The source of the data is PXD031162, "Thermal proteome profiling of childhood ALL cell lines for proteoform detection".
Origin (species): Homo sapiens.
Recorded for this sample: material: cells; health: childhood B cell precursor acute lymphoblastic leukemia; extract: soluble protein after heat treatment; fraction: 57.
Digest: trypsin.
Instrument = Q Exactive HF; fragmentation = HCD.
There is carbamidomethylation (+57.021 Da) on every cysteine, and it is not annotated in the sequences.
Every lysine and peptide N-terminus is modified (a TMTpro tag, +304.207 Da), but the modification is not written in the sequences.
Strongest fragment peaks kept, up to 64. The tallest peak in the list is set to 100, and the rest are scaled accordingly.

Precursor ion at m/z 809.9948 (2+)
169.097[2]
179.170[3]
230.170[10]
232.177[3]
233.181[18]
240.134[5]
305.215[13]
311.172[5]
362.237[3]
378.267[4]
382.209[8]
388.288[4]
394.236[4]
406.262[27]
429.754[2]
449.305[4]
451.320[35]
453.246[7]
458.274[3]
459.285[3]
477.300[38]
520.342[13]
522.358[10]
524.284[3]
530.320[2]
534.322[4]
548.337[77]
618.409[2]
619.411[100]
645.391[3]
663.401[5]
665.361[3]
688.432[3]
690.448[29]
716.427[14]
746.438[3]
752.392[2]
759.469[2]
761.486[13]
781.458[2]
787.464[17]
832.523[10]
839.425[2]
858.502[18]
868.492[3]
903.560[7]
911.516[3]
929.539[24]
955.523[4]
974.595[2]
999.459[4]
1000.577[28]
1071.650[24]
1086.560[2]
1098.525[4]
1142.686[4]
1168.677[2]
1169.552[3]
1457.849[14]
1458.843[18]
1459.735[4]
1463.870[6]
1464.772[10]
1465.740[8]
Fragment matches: 619.411: y3, 548.337: b3, 477.300: b2, 451.320: y1, 690.448: y4, 1000.577: b9, 406.262: b1, 929.539: b8, 1071.650: y9, 858.502: b7, 787.464: b6, 716.427: b5, 305.215: cleaved tag, 520.342: a3, 761.486: y5, 522.358: y2, 832.523: y6, 382.209: internal-PAAAA, 903.560: y7, 453.246: internal-PAAAAA, 311.172: internal-AAPA, 240.134: internal-AAP, 449.305: a2, 1142.686: y10, 378.267: a1, 459.285: b2-H2O, 688.432: a5, 645.391: b4, 759.469: a6, 169.097: internal-AP, 974.595: y8
Sequence: TAAPAAAAAPAK
Match confidence: very high, 99%
Modifications: only the fixed ones | Calculated mass: 1617.9699 Da | Bonds covered: 11 of 11 | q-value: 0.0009 | Stretches of unproven order: none